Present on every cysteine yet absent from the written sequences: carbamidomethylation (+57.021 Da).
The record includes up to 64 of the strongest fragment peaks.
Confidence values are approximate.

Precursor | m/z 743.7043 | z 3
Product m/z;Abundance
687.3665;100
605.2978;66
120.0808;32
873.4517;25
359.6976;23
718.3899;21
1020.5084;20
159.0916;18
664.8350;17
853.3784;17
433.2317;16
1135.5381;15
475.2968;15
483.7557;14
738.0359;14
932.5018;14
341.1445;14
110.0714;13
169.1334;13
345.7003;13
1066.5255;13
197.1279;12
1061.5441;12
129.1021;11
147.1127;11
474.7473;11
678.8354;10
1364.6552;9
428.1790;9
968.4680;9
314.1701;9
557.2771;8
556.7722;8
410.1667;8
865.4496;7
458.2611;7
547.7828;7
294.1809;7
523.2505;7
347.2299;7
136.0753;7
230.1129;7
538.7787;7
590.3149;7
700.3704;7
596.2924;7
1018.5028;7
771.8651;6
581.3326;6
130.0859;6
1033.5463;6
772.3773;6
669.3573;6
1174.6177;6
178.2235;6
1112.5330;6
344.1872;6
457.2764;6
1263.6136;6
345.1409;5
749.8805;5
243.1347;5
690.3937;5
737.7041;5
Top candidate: PPVISSHFTQDFWPDQSIK [almost certain, 99%]
PTMs: none
Elemental formula: C104H149N25O30
Calculated monoisotopic mass: 2228.0902 Da
Mass error: +0.4 ppm
Intensity explained: 80%
Cleavages seen: 14 of 18
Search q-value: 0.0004
Neutral mass: 2228.091 Da
Marked peaks: 687.3665 y6, 605.2978 b11++, 120.0808 immonium F, 873.4517 y7, 359.6976 b7++, 718.3899 b7, 1020.5084 y8, 159.0916 immonium W, 433.2317 b8++, 1135.5381 y9, 475.2968 y4, 483.7557 b9++, 738.0359 precursor-NH3+++, 341.1445 PDQ internal, 110.0714 immonium H, 169.1334 PV-CO internal, 1066.5255 y18++, 197.1279 PV internal, 129.1021 y1-H2O, 147.1127 y1, 474.7473 b9-H2O++, 678.8354 b12++, 1364.6552 y11, 428.1790 PDQS internal, 968.4680 y16++, 865.4496 b8, 458.2611 y4-NH3, 547.7828 b10++, 294.1809 b3, 347.2299 y3, 230.1129 TQ internal, 538.7787 b10-H2O++, 590.3149 y5, 700.3704 b7-H2O, 596.2924 b11-H2O++, 771.8651 b13++, 581.3326 b6, 130.0859 y1-NH3, 772.3773 b13++ isotope, 669.3573 y6-H2O, 344.1872 y6++, 457.2764 y4-H2O, 1263.6136 y10, 345.1409 TQD internal, 690.3937 a7, 737.7041 precursor-H2O+++

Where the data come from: Recorded for this sample: run type: standard; material: synthetic tryptic peptide pool. Mass spectrometer: Orbitrap Fusion ETD. Fragmentation method: HCD. Material: synthetic peptides.